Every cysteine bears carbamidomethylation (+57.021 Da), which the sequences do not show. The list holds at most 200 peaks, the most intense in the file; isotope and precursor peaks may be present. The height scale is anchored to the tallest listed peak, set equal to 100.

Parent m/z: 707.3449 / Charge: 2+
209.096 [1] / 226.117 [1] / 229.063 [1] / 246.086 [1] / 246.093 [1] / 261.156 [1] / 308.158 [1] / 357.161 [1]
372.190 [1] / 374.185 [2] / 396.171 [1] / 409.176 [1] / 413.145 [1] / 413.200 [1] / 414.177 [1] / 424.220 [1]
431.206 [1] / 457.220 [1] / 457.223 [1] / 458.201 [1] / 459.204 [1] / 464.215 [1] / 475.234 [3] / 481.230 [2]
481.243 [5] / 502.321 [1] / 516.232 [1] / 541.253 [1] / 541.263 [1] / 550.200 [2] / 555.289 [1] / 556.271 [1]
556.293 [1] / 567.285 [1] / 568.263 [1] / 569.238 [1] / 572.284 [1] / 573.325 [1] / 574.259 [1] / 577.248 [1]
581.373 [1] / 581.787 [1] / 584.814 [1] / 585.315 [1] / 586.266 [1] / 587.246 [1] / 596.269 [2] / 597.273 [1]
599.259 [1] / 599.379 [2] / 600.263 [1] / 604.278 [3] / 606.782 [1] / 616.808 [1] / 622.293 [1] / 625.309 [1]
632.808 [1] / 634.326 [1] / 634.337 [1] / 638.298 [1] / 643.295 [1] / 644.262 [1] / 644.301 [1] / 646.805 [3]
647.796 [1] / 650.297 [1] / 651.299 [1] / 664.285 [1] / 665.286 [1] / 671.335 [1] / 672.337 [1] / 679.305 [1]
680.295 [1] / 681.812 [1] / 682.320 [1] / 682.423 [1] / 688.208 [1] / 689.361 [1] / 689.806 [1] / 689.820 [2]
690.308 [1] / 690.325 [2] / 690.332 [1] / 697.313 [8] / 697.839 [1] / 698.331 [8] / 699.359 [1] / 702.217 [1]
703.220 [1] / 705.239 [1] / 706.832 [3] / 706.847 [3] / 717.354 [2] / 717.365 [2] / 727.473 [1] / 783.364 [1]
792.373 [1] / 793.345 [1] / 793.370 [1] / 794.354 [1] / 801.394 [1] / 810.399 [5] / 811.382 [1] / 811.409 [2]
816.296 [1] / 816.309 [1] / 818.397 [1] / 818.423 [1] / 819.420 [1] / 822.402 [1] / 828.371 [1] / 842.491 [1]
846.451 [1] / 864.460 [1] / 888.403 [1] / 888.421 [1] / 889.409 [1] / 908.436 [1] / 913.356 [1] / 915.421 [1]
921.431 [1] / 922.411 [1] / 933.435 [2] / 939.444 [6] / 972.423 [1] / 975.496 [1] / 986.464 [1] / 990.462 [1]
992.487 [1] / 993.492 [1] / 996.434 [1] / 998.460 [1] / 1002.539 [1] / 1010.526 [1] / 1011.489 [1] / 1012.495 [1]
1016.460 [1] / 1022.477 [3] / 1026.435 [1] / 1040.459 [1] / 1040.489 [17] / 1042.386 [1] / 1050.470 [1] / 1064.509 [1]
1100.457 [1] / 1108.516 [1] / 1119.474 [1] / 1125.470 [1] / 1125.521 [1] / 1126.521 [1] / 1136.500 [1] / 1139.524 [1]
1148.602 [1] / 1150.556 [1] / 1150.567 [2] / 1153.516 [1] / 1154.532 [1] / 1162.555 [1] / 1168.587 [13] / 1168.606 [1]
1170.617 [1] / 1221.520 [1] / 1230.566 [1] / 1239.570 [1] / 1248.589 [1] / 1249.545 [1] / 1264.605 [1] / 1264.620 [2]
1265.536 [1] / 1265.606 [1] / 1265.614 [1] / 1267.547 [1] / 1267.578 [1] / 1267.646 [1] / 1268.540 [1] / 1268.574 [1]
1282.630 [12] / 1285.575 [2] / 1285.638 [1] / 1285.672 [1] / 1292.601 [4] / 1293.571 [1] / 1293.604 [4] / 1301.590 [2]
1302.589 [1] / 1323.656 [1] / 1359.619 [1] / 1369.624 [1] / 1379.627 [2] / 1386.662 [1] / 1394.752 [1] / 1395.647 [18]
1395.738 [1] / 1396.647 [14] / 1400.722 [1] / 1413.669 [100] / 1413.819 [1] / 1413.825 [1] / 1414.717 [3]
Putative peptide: MNKTELTDGYNK
Reliability: 99%
Modified residues: none
Formula: C59H96N16O22S
Calculated monoisotopic mass: 1412.6606 Da
Precursor mass error: +10.4 ppm
Matched intensity: 57%
Backbone bonds with an ion: 11 of 11
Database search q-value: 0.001
Precursor neutral mass: 1412.675 Da
Specificity: one end was not made by the enzyme
Assigned peaks:
y2 +NK	261.156
y3 +Y	424.220
y4 +G	481.243
y5 +D	596.269
y6 +T	697.313
y7 +L	810.399
y8 +E	939.444
y9 +T	1040.489
y10 +K	1168.587
y11 +N	1282.630
b2 +MN	246.093
b3 +K	374.185
b4 +T	475.234
b5 +E	604.278
b6 +L	717.365
b8 +TD	933.435
b9 +G	990.462
b10 +Y	1153.516
b11 +N	1267.578
y4-NH3	464.215
y6-H2O	679.305
y6-NH3	680.295
y8-H2O	921.431
y8-NH3	922.411
y9-H2O	1022.477
y10-H2O	1150.567
y11-H2O	1264.620
y11-H2O++	632.808
b2-NH3	229.063
b3-NH3	357.161
b4-H2O	457.220
b4-NH3	458.201
b5-H2O	586.266
b5-NH3	587.246
b6-H2O	699.359
b7-NH3	801.394
b8-H2O	915.421
b10-NH3	1136.500
b10-H2O++	568.263
b11-H2O	1249.545
a10	1125.521
a11	1239.570
prec-H2O++	698.331
prec	1413.669
b4-NH3 13C	459.204
y5 13C	597.273
y7 13C	811.409
a10 13C	1126.521
y11-H2O 13C	1265.614

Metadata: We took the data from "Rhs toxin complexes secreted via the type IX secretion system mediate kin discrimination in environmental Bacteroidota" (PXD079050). Sample source (organism): Chryseobacterium nematophagum. Sample details: material: culture supernatant (secreted proteins); time: overnight culture; extract: TCA precipitation. The peptides come from proteins digested with trypsin. Acquired on timsTOF HT.